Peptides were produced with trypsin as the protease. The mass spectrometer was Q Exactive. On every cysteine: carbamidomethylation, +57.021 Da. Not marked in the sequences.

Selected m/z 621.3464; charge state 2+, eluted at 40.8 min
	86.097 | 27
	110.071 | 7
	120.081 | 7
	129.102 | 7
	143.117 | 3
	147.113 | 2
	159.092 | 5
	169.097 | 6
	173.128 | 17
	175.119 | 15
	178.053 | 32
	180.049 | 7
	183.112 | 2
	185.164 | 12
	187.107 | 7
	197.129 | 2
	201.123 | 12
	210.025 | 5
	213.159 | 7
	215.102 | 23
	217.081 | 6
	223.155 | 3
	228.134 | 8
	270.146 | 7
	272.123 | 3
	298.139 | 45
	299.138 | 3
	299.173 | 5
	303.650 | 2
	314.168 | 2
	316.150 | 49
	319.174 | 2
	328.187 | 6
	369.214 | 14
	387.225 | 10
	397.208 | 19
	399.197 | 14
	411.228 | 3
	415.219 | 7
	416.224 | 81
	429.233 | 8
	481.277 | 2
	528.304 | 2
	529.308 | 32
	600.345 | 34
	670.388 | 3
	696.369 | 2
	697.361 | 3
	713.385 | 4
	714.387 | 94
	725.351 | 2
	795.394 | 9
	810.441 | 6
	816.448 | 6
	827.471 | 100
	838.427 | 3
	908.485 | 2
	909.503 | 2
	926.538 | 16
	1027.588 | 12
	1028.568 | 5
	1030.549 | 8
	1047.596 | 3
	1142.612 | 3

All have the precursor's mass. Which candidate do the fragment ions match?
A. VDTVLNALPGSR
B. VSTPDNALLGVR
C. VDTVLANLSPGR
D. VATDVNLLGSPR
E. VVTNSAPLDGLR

Answer: A (VDTVLNALPGSR). Tally of matched b and y ions: 15 for A, 4 for B, 13 for C, 5 for D and 3 for E.

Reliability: confident
Annotation:
86.097 immonium L/I
173.128 TV-CO internal
175.119 y1
183.112 TV-H2O internal
185.164 VL-CO internal
187.107 a2
201.123 TV internal
213.159 VL internal
215.102 b2
217.081 DT internal
228.134 LN internal
298.139 b3-H2O
299.173 LNA internal
316.150 b3
319.174 y3
387.225 a4
397.208 b4-H2O
399.197 y4-NH3
415.219 b4
416.224 y4
429.233 DTVL internal
528.304 b5
529.308 y5
600.345 y6
697.361 y7-NH3
713.385 b7
714.387 y7
810.441 y8-NH3
827.471 y8
926.538 y9
1027.588 y10
1142.612 y11